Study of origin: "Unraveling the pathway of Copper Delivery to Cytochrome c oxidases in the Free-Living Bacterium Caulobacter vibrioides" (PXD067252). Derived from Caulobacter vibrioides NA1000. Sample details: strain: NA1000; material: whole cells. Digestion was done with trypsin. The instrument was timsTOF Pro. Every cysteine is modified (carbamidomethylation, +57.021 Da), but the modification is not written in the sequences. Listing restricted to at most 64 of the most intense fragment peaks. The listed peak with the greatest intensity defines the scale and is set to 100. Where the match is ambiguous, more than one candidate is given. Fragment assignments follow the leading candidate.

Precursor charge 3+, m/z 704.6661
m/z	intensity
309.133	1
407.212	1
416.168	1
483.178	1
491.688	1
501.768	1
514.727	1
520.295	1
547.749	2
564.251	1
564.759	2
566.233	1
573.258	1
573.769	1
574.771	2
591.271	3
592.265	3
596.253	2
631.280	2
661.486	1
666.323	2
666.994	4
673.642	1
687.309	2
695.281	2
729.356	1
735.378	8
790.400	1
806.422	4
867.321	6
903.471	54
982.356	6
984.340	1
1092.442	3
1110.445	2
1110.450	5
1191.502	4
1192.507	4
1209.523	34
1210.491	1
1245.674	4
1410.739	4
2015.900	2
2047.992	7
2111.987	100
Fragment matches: 407.21 -> y3 | 483.18 -> b8-17^2 | 491.69 -> b8^2 | 501.77 -> y9^2 | 520.30 -> y4 | 566.23 -> b4 | 596.25 -> b10-18^2 | 631.28 -> b5-64 | 666.32 -> y17^3 | 695.28 -> b5 | 735.38 -> y6 | 806.42 -> y7 | 867.32 -> b7 | 903.47 -> y8 | 982.36 -> b8 | 1092.44 -> b9-18 | 1110.45 -> b9 | 1191.50 -> b10-18 | 1192.51 -> b10-17 | 1209.52 -> b10 | 1245.67 -> y11 | 2111.99 -> p
Matches: {"DM[Oxidation]RFEGDDKVPASQLMTR": "very strong, 99%"}
PTMs: oxidation on M2
Calculated monoisotopic mass: 2110.9776 Da
Share of listed intensity explained: 84%
From protein: Inosine-5'-monophosphate dehydrogenase (guaB, A0A0H3C768)
Location: 137-154
Order not fixed by the main ion series: M2-F4, G6-D7, S13-Q14, M16-R18